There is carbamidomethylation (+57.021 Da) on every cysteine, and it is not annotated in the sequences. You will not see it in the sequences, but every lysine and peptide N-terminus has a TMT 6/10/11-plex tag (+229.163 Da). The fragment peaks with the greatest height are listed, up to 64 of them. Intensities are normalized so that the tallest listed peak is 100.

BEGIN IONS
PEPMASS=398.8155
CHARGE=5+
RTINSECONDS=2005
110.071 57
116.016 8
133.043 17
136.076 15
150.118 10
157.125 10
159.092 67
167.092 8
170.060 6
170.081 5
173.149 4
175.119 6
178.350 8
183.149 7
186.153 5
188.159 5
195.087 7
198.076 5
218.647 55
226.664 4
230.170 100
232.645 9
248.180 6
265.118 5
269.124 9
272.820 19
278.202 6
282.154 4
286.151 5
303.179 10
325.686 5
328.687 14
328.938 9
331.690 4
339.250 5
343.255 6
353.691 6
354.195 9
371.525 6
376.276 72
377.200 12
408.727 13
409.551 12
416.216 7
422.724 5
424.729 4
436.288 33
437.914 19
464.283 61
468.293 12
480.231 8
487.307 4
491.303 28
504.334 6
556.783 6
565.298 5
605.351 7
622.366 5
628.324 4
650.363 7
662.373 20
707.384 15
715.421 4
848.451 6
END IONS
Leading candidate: PHWGHERPLCDK - 99%
Modifications: only the fixed ones
Chemical formula: C83[13C]8H138N24[15N]2O22S
Calculated mass: 1989.0409 Da
Precursor mass error: +0.1 ppm
Taxon: Mus musculus
Neutral mass: 1989.041 Da
Matched peaks: 110.071 (immonium H), 133.043 (immonium C(cam)), 159.092 (immonium W), 167.092 (internal GH-CO), 195.087 (internal GH), 230.170 (intact tag), 232.645 (b2 2+), 282.154 (b5 3+), 286.151 (internal ER), 325.686 (b3 2+), 354.195 (b4 2+), 376.276 (y1), 377.200 (b7 3+), 409.551 (b8 3+), 422.724 (b5 2+), 436.288 (a2), 464.283 (b2), 480.231 (internal GHER), 491.303 (y2), 556.783 (b7-NH3 2+), 565.298 (b7 2+), 622.366 (a3), 650.363 (b3), 707.384 (b4)

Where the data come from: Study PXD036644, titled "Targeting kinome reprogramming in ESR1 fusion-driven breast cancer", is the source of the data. Species listed for the study: Homo sapiens and Mus musculus. Sample conditions: material: patient-derived xenograft tumor; clinical group: ER-positive breast cancer; fraction: 05. Cleaved with trypsin. Tandem mass spectra were obtained on LTQ Orbitrap by means of HCD fragmentation.